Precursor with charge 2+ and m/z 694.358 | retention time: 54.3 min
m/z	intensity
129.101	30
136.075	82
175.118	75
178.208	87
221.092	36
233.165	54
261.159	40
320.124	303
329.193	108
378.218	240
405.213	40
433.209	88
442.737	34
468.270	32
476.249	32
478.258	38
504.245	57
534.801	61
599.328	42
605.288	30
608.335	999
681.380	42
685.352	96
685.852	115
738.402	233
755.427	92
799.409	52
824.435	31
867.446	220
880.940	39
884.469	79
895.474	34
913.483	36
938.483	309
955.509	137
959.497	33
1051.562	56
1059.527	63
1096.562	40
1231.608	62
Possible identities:
1) GDFLAEGGGVRGPR - 99%
PTMs: none
Molecular formula: C59H94N20O19
Calculated monoisotopic mass: 1386.7004 Da
Backbone bonds with an ion: 7 of 13
Observed mass: 1386.701 Da
Termini: one end was not made by the enzyme
Order not shown by the fragments: G1-D2, G7-R11, G12-P13
What each peak is:
175.118: y_1
233.165: int(FL-CO)
261.159: int(FL)
320.124: b_3
329.193: y_3
378.218: y_8++
405.213: a_4
433.209: b_4
442.737: y_9++
468.270: y_4-NH3
476.249: a_5
478.258: y_10++
504.245: b_5
534.801: y_11++
599.328: y_12-H2O++
608.335: y_12++
681.380: y_7-NH3
685.352: prec-H2O++
685.852: prec-NH3++
738.402: y_8-NH3
755.427: y_8
867.446: y_9-NH3
884.469: y_9
938.483: y_10-NH3
955.509: y_10
1051.562: y_11-NH3
1059.527: b_11

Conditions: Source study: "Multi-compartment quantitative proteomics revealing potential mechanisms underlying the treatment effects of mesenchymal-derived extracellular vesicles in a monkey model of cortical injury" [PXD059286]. Sample: Macaca mulatta. Conditions of this sample: material: depleted plasma; health: cortical injury of primary motor cortex; time: 14 days after injury (before second infusion). The peptides result from digestion with trypsin. MS2 spectra: HCD, acquired on Orbitrap Fusion Lumos.